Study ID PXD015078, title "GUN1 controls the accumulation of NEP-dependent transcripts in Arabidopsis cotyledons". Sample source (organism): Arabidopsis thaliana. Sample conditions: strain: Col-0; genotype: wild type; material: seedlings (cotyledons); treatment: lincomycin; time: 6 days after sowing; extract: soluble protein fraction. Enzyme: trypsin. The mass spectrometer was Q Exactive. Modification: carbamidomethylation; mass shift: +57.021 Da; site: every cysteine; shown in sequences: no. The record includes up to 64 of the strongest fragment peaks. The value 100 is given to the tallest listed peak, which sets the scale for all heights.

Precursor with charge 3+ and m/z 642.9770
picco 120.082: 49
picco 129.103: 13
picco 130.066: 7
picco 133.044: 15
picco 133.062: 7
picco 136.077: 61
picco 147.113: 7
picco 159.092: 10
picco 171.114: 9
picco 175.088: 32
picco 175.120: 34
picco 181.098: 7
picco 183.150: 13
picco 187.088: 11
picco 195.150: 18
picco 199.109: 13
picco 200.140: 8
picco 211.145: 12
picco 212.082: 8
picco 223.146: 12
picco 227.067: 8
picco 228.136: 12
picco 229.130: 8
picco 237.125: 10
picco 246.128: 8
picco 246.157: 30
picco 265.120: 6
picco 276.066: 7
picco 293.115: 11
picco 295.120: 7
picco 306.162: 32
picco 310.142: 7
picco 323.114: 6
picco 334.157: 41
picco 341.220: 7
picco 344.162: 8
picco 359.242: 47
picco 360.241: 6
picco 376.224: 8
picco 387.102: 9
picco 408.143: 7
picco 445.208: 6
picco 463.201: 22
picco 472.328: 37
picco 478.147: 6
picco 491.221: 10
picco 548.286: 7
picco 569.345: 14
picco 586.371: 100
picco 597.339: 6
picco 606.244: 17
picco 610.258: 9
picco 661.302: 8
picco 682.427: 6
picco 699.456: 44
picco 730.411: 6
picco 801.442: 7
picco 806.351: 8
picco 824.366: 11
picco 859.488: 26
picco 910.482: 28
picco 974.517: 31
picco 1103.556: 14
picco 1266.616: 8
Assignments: 120.082 is imm F, 133.044 is imm C(cam), 136.077 is imm Y, 159.092 is imm W, 171.114 is int PT-CO, 175.120 is y(1), 181.098 is int PT-H2O, 199.109 is int PT, 200.140 is int LN-CO, 228.136 is int LN, 229.130 is y(2)-NH3, 237.125 is int TY-CO, 246.157 is y(2), 265.120 is int TY, 276.066 is int DC, 293.115 is int YE, 306.162 is a(2), 334.157 is b(2), 341.220 is int LNL, 359.242 is y(3), 408.143 is int YED, 463.201 is b(3), 472.328 is y(4), 569.345 is y(5)-NH3, 586.371 is y(5), 606.244 is int PTYED, 661.302 is b(5), 682.427 is y(6)-NH3, 699.456 is y(6), 806.351 is b(6)-H2O, 824.366 is b(6), 859.488 is y(7), 974.517 is y(8), 1103.556 is y(9), 1266.616 is y(10)
Best match: FWEPTYEDCLNLIAR (prob. 99%)
Modified residues: only the fixed ones
Molecular formula: C88H127N21O26S
Precursor mass error: +5.7 ppm
Share of listed intensity explained: 72%